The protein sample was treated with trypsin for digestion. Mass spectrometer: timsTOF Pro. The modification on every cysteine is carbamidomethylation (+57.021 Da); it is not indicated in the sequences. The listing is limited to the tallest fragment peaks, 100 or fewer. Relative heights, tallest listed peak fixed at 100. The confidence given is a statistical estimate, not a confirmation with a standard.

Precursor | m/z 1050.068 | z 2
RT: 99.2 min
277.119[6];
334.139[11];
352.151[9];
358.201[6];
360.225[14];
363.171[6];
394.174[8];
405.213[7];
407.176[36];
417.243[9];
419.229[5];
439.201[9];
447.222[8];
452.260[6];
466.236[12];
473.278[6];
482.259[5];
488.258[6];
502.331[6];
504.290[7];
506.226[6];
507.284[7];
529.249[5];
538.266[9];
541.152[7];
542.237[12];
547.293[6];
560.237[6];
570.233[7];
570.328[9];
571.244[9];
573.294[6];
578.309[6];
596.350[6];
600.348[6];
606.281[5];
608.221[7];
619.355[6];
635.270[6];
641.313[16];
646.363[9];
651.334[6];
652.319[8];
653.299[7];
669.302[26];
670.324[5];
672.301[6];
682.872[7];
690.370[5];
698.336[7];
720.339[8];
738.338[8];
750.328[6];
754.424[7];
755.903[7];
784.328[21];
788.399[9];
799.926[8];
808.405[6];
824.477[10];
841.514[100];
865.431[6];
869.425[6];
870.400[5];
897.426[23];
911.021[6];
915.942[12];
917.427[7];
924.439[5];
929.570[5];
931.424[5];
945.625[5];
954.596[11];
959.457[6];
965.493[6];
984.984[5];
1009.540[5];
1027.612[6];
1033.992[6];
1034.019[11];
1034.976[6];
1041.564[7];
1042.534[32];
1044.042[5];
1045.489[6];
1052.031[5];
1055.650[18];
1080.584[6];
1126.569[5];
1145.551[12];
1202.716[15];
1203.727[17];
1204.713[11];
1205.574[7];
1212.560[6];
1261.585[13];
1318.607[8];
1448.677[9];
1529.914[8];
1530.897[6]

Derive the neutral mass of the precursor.
The expression (m/z − 1.00728) × 2 evaluates to 2098.121 Da.

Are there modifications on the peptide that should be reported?
Negative.

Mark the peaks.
{"y4": 502.331, "y7": 841.514, "y8": 954.596, "y9": 1055.650, "y10": 1202.716, "y13": 1529.914, "y15++": 911.021, "b3": 407.176, "b4": 570.233, "b5": 669.302, "b6": 784.328, "b7": 897.426, "b9": 1145.551, "y7-NH3": 824.477, "a5": 641.313, "a7": 869.425, "parent-NH3++": 1041.564, "int FQY": 439.201, "int QYVD": 506.226, "int FQYV": 538.266, "y10 iso1": 1203.727}

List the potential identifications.
- MFQYVDIFTIPEITILR [99%]

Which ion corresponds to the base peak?
The ion observed at m/z 841.514 is y7. It represents the last 7 residues (PEITILR), charge 1+.